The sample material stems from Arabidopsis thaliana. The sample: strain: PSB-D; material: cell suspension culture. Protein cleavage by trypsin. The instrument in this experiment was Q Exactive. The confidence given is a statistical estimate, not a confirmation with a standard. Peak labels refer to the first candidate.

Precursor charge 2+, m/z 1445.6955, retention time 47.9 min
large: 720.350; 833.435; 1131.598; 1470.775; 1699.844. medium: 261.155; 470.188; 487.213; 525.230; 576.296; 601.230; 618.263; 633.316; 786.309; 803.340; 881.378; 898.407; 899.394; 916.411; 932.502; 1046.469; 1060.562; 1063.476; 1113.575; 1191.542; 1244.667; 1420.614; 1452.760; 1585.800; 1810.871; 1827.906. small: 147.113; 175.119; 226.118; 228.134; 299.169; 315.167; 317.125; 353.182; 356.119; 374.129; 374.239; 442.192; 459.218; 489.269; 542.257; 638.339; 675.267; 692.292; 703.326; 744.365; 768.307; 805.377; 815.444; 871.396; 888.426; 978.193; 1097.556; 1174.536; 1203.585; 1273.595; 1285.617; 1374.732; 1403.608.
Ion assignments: 147.113 [y_1 +K], 261.155 [y_2 +N], 374.239 [y_3 +L], 489.269 [y_4 +D], 576.296 [y_5 +S], 633.316 [y_6 +G], 720.350 [y_7 +S], 833.435 [y_8 +I], 932.502 [y_9 +V], 1060.562 [y_10 +Q], 1131.598 [y_11 +A], 1244.667 [y_12 +L], 1470.775 [y_14 +PE], 1585.800 [y_15 +D], 1699.844 [y_16 +N], 1827.906 [y_17 +Q], 374.129 [b_4], 487.213 [b_5 +L], 675.267 [b_7 +MG], 803.340 [b_8 +Q], 916.411 [b_9 +L], 1063.476 [b_10 +F], 1191.542 [b_11 +Q], 1420.614 [b_13 +ND], 703.326 [y_7-NH3], 1113.575 [y_11-H2O], 1452.760 [y_14-H2O], 1810.871 [y_17-NH3], 356.119 [b_4-H2O], 470.188 [b_5-NH3], 601.230 [b_6-NH3], 786.309 [b_8-NH3], 898.407 [b_9-H2O], 899.394 [b_9-NH3], 1046.469 [b_10-NH3], 459.218 [a_5], 888.426 [a_9], 228.134 [int NL], 299.169 [int GQL], 315.167 [int SNL], 317.125 [int MGQ]
Interpretation: GDSNLMGQLFQNDPELAQVISGSDLNK - 0.99
Modified residues: none; Theoretical neutral mass: 2889.3815 Da; Precursor error: -1.7 ppm; Bonds covered: 21 of 26; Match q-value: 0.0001; Order not shown by the fragments: G1-N4, M6-G7, P14-E15